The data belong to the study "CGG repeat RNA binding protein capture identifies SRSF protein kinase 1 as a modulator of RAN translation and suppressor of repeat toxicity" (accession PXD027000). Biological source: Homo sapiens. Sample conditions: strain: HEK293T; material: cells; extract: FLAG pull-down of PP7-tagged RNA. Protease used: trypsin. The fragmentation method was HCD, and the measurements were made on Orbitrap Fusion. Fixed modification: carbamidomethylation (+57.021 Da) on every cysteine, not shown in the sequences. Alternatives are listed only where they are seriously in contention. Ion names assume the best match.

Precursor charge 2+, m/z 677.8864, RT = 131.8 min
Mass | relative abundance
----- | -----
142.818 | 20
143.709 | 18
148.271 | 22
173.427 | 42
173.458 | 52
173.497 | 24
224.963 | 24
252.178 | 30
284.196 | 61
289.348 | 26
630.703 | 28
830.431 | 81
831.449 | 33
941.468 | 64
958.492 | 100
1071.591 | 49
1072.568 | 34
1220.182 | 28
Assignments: 252.178 is y2 | 284.196 is b3 | 830.431 is y7 | 941.468 is y8-17 | 958.492 is y8 | 1071.591 is y9
Candidate: IGLIQFCLSAPK[Label:13C(6)15N(2)], high
Modified residues: a heavy SILAC label on K12
Calculated monoisotopic mass: 1353.7570 Da
Share of listed intensity explained: 52%
Backbone bonds with an ion: 4 of 11
Protein: T-complex protein 1 subunit delta (CCT4, P50991)
Position in protein: 246-257
Taxon: Homo sapiens